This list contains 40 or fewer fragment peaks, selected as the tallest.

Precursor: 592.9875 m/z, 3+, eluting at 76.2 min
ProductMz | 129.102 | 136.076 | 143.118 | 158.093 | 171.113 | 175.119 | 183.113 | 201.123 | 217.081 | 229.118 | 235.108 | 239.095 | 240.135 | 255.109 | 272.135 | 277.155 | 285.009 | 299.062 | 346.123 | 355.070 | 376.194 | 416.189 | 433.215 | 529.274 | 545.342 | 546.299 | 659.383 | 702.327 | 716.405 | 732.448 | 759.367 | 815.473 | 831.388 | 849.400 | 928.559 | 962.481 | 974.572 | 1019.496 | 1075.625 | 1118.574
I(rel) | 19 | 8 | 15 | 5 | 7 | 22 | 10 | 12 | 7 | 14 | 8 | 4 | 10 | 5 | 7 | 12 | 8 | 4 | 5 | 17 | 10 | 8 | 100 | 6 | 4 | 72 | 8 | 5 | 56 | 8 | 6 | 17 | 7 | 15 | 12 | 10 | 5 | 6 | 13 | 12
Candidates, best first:
- LDSQ(deam)EKFLVGILGSNR (90%)
Chemical formula: C78H129N21O26
Calculated mass: 1775.9418 Da
Cleavages seen: 10 of 15
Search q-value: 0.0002
Species: Dreissena polymorpha
Measured neutral mass: 1775.941 Da
Residues whose order the peaks leave open: L1-D2, S3-K6, S14-N15
Interpreted peaks:
175.119,y_1 +R
376.194,y_3 +SN
433.215,y_4 +G
546.299,y_5 +L
659.383,y_6 +I
716.405,y_7 +G
815.473,y_8 +V
928.559,y_9 +L
1075.625,y_10 +F
229.118,b_2 +LD
702.327,b_6
849.400,b_7 +F
962.481,b_8 +L
1118.574,b_10 +VG
158.093,y_1-NH3
272.135,y_2-NH3
416.189,y_4-NH3
529.274,y_5-NH3
831.388,b_7-H2O
201.123,a_2
143.118,internal GI-CO
171.113,internal GI
217.081,internal SQ(deam)
346.123,internal SQ(deam)E

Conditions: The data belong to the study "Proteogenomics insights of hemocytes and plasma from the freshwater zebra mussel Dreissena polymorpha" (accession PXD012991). The analysed material came from Dreissena polymorpha. Cleavage enzyme: trypsin. The instrument used was Q Exactive.